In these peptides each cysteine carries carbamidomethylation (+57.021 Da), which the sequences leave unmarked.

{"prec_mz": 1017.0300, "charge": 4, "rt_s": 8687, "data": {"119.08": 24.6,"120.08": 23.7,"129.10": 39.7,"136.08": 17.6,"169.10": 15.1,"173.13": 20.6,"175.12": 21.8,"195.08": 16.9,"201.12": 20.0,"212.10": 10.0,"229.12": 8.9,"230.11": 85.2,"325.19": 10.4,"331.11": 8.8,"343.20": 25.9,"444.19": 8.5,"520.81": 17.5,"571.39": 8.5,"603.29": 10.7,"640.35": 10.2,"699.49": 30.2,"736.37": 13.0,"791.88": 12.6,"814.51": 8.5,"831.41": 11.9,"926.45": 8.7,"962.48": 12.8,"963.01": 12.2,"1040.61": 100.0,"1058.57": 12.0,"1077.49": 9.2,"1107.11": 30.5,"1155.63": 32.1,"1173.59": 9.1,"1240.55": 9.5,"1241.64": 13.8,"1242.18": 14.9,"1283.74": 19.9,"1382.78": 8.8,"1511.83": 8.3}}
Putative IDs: {"TQLYDKQREEYQPATPGLGMFVEVKDPEDKVILAR via the M+1 peak": "90%"}
Modifications: none
Molecular formula: C181H287N47O57S
Bond coverage: 14 of 34
Assignments: 120.08: immonium F; 136.08: immonium Y; 169.10: int(PA); 175.12: y1; 201.12: int(VE-CO); 212.10: b2-H2O; 229.12: int(VE); 230.11: b2; 325.19: b3-H2O; 343.20: b3; 520.81: y9^2+; 571.39: y5; 603.29: int(PGLGMF); 699.49: y6; 791.88: b12^2+; 814.51: y7; 831.41: b13-H2O^2+; 926.45: b15^2+; 1040.61: y9; 1058.57: y19^2+; 1107.11: y20^2+; 1155.63: y10; 1283.74: y11; 1382.78: y12; 1511.83: y13

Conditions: The sample was sourced from Homo sapiens. Recorded for this sample: material: primary fibroblasts; treatment: untreated control; extract: cytoplasmic fraction; method: LC-MS/MS data-dependent, Q Exactive, label-free. enzyme=trypsin. For these spectra the fragmentation method was HCD.